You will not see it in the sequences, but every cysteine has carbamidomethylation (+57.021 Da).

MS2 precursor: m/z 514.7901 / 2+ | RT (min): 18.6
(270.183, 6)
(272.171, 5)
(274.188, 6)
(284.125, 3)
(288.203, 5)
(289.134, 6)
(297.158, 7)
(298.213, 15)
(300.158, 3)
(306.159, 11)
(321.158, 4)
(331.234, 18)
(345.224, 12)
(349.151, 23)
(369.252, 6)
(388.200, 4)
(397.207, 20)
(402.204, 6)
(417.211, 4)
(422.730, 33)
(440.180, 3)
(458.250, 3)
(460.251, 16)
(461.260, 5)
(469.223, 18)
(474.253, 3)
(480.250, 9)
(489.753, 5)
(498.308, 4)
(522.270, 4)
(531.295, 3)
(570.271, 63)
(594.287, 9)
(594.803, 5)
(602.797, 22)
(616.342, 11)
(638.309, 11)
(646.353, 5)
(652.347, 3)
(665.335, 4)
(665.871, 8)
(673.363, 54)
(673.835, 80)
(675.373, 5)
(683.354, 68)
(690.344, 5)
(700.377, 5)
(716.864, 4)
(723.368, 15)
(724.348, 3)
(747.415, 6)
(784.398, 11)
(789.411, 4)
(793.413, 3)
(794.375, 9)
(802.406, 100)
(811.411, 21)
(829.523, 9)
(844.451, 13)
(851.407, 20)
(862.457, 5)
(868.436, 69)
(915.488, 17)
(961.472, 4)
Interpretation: LLEGGVDAVR, probability 99%
Modified residues: none
Elemental formula: C44H77N13O15
Calculated mass: 1027.5662 Da
Precursor mass error: -0.5 ppm
Share of listed intensity explained: 25%
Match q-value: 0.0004
Protein match: Polyketide synthase (MXAN_4527, Q1D3S8)
Residues: 60-69
Residues the ladder does not order: G5-V6, V9-R10
What each peak is: y2 at 274.188; y6-17^2 at 300.158; y3 at 345.224; y9^2 at 458.250; y4 at 460.251; y6 at 616.342; y7 at 673.363; y8-18 at 784.398; y8 at 802.406; y9 at 915.488

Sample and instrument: The sample material stems from Myxococcus xanthus DK 1622. Recorded for this sample: strain: DK1622 background; material: cells. The peptides come from proteins digested with trypsin. How were the spectra acquired? On Orbitrap Exploris 480, using HCD.